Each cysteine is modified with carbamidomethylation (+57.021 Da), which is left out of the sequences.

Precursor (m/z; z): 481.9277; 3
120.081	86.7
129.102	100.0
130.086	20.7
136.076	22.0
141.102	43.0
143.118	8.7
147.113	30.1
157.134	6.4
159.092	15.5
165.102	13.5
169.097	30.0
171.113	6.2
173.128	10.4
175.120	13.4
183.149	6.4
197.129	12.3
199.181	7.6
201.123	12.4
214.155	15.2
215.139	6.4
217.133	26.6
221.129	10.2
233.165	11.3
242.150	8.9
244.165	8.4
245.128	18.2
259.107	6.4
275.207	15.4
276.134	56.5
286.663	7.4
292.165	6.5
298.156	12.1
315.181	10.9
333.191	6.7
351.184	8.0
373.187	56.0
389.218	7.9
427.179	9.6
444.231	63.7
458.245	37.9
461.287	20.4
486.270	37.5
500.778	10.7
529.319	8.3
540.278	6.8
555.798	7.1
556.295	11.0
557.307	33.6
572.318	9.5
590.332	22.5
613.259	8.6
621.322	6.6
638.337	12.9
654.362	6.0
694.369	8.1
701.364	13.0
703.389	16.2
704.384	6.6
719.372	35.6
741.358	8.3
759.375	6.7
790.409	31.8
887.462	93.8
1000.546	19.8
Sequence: APFQLPAEEWKK, 99%
Modified residues: none; Mass error: +3.8 ppm; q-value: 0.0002; Neutral mass: 1442.761 Da; Order taken from the database: F3-Q4
Assignments:
120.081	86.7 "imm(F)"
129.102	100.0 "y1-H2O"
130.086	20.7 "y1-NH3"
136.076	22.0 "none"
141.102	43.0 "a2"
143.118	8.7 "none"
147.113	30.1 "y1"
157.134	6.4 "none"
159.092	15.5 "imm(W)"
165.102	13.5 "none"
169.097	30.0 "b2"
171.113	6.2 "none"
173.128	10.4 "none"
175.120	13.4 "none"
183.149	6.4 "none"
197.129	12.3 "none"
199.181	7.6 "none"
201.123	12.4 "none"
214.155	15.2 "int. QL-CO"
215.139	6.4 "none"
217.133	26.6 "int. PF-CO"
221.129	10.2 "none"
233.165	11.3 "none"
242.150	8.9 "int. QL"
244.165	8.4 "none"
245.128	18.2 "int. PF"
259.107	6.4 "none"
275.207	15.4 "y2"
276.134	56.5 "int. FQ"
286.663	7.4 "y4-H2O^2"
292.165	6.5 "none"
298.156	12.1 "b3-H2O"
315.181	10.9 "int. WK"
333.191	6.7 "none"
351.184	8.0 "y5-H2O^2"
373.187	56.0 "int. PFQ"
389.218	7.9 "int. FQL"
427.179	9.6 "int. PAEE"
444.231	63.7 "none"
458.245	37.9 "y11^3"
461.287	20.4 "y3"
486.270	37.5 "int. PFQL"
500.778	10.7 "y8^2"
529.319	8.3 "none"
540.278	6.8 "b5-NH3"
555.798	7.1 "y9-H2O^2"
556.295	11.0 "y9-NH3^2"
557.307	33.6 "b5"
572.318	9.5 "y4-H2O"
590.332	22.5 "y4"
613.259	8.6 "int. PAEEW"
621.322	6.6 "none"
638.337	12.9 "y10^2"
654.362	6.0 "b6"
694.369	8.1 "none"
701.364	13.0 "y5-H2O"
703.389	16.2 "none"
704.384	6.6 "none"
719.372	35.6 "y5"
741.358	8.3 "int. PAEEWK"
759.375	6.7 "none"
790.409	31.8 "y6"
887.462	93.8 "y7"
1000.546	19.8 "y8"

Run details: Peptides were produced with trypsin as the protease. Spectra were acquired by HCD fragmentation.